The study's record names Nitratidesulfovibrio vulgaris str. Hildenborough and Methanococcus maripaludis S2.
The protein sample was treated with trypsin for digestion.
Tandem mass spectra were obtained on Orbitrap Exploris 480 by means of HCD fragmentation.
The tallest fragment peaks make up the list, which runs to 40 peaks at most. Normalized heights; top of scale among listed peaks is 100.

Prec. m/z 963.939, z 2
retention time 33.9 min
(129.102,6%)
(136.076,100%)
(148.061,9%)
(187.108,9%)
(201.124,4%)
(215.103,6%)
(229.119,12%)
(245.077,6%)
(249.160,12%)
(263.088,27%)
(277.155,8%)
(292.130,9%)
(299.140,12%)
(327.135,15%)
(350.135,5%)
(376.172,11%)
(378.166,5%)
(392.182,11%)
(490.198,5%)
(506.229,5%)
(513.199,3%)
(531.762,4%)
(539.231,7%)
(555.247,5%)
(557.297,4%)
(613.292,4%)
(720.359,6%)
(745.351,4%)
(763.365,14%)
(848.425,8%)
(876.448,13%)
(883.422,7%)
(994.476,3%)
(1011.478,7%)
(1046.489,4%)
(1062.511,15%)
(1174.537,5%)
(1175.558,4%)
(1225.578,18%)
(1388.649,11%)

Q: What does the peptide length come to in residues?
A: 15 residues long.

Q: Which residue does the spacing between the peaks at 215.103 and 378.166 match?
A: Subtraction gives 163.063, which matches the residue mass of tyrosine (Y) (163.063).

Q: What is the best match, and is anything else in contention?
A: DVYQKEIGEYYYLDE
How sure: secure, 99%
Also possible: none close

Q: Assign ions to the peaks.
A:
ion	m/z
y1+	148.061
y2+	263.088
y3+	376.172
y4+	539.231
b2+	215.103
b3+	378.166
b4+	506.229
b6+	763.365
b7+	876.448
b9+	1062.511
b9++	531.762
b10+	1225.578
b10++	613.292
b11+	1388.649
y2-H2O+	245.077
b6-H2O+	745.351
a2+	187.108
LD-CO internal	201.124
LD internal	229.119
YL-CO internal	249.160
YL internal	277.155
YQ internal	292.130
YY-CO internal	299.140
YY internal	327.135
GEY internal	350.135
YLD internal	392.182
YYY internal	490.198
GEYY internal	513.199
YYLD internal	555.247
imm. Y	136.076

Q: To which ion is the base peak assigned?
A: Peak m/z 136.076 -> imm. Y: the immonium ion of tyrosine.

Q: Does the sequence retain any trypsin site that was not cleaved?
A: The peptide has 1, after K5.

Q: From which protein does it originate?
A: RNase L inhibitor (MMP0382, Q6M089, Methanococcus maripaludis), residues 576 to 590.

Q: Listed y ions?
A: y1, y2, y3 and y4.